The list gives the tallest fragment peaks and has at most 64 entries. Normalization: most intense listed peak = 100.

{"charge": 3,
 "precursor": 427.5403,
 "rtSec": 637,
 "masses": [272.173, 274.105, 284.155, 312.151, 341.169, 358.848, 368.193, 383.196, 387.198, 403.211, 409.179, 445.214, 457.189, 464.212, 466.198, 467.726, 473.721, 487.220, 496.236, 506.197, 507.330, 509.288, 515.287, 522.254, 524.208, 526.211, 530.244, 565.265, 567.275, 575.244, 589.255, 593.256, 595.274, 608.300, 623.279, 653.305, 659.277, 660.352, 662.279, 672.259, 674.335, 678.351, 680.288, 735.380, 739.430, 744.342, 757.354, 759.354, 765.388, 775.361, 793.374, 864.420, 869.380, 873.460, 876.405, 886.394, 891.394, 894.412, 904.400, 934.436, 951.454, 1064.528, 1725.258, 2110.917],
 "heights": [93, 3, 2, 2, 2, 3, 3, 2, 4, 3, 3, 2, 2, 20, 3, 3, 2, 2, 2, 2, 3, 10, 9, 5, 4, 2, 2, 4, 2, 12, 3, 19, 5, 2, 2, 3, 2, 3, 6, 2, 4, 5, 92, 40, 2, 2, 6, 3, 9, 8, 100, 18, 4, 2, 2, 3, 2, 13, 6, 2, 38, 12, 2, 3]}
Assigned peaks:
- y2, 272.173
- y3, 387.198
- y4, 515.287
- y5, 678.351
- y6, 735.380
- y6 2+, 368.193
- y7, 864.420
- y8, 951.454
- y9, 1064.528
- b8, 894.412
- y5-H2O, 660.352
- y8-NH3, 934.436
- y8-NH3 2+, 467.726
- b3-H2O, 312.151
- b8-H2O, 876.405
- internal SEG, 274.105
- internal GYKD, 464.212
Likeliest peptide: DTLSEGYKDPR
Confidence: almost certain, 99%
PTMs: none | Elemental formula: C54H85N15O21 | Theoretical neutral mass: 1279.6044 Da | Share of listed intensity explained: 42% | Order not fixed by the main ion series: D1-T2, P10-R11

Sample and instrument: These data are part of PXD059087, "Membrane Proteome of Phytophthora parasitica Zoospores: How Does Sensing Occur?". Source species: Phytophthora nicotianae. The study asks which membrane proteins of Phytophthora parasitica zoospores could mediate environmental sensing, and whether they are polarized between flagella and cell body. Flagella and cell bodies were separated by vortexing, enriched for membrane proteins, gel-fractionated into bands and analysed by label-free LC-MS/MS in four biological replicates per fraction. The sample: material: zoospore cell body membrane fraction; time: zoospore stage; medium: V8 liquid medium, then 2% water agar for 7 days, zoospores released in water; extract: membrane-enriched (Mem-PER), SDS-PAGE gel band in-gel tryptic digest. Cleaved with trypsin. The mass spectrometer was timsTOF Pro.